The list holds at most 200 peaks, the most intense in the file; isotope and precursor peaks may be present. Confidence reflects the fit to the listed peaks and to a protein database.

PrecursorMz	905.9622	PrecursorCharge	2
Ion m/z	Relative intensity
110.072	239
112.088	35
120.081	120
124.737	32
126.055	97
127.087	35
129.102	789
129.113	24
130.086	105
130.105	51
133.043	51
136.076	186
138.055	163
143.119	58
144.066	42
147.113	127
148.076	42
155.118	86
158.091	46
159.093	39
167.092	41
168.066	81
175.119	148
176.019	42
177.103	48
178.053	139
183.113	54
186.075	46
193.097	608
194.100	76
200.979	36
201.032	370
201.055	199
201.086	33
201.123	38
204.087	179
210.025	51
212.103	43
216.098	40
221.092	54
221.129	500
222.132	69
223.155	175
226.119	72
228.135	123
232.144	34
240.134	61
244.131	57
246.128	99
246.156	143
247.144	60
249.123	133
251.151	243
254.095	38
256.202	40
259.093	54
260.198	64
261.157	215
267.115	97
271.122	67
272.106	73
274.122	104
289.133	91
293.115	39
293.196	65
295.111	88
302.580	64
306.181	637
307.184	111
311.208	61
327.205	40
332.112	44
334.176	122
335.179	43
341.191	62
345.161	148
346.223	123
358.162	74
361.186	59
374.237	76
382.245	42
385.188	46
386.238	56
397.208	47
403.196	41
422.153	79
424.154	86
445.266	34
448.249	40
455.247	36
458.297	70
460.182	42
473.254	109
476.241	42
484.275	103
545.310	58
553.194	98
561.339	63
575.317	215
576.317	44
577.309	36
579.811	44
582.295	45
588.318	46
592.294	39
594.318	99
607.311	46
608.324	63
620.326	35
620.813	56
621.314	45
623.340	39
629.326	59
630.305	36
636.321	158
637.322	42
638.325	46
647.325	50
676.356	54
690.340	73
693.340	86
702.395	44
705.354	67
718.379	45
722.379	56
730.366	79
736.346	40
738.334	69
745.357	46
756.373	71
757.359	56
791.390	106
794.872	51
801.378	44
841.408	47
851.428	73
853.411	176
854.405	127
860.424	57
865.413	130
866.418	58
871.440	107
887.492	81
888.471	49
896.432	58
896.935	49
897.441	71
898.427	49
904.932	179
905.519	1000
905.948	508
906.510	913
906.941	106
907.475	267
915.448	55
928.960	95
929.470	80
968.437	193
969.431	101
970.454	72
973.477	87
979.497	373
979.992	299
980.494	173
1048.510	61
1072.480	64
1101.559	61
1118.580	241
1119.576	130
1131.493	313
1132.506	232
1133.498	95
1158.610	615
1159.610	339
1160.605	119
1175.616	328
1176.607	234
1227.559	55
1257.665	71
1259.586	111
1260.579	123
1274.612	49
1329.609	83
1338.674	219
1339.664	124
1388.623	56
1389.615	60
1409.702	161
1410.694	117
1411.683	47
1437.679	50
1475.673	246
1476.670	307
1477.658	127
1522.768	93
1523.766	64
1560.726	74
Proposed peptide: KC[Carbamidomethyl]IAYGPGLEQGYLNK 99%
Mods: carbamidomethylation on C2
Molecular formula: C81H127N21O24S
Mass error: +0.8 ppm
Explained intensity: 19%
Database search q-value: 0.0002
Taxon: Tenebrio molitor
Order not fixed by the main ion series: K1-C2, P7-L9
Interpreted peaks: y1-H2O = 129.102; y1-NH3 = 130.086; y1-H2O iso1 = 130.105; C(cam) immonium = 133.043; Y immonium = 136.076; y1 = 147.113; y2-NH3 = 244.131; y2 = 261.157; b2-H2O = 271.122; b2-NH3 = 272.106; b2 = 289.133; y3 = 374.237; b3-NH3 = 385.188; b4-H2O = 455.247; b4 = 473.254; y5-NH3 = 577.309; y11^2+ = 588.318; y5 = 594.318; a5 = 608.324; b5 = 636.321; b5 iso1 = 637.322; b6 = 693.340; y13^2+ = 705.354; y6 = 722.379; y7 = 851.428; precursor-NH3^2+ = 897.441; y10-NH3 = 1101.559; y10 = 1118.580; y10 iso1 = 1119.576; y11 = 1175.616; b12 = 1274.612; y12 = 1338.674; y13 = 1409.702; y13 iso1 = 1410.694; b13 = 1437.679; y14 = 1522.768; y14 iso1 = 1523.766

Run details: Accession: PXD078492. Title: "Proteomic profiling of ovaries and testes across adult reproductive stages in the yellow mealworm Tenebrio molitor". Sampled organism(s): Tenebrio molitor. Experimental condition: material: ovary; time: 1 days post-eclosion. Proteins were digested with trypsin. Setup: Q Exactive HF, HCD.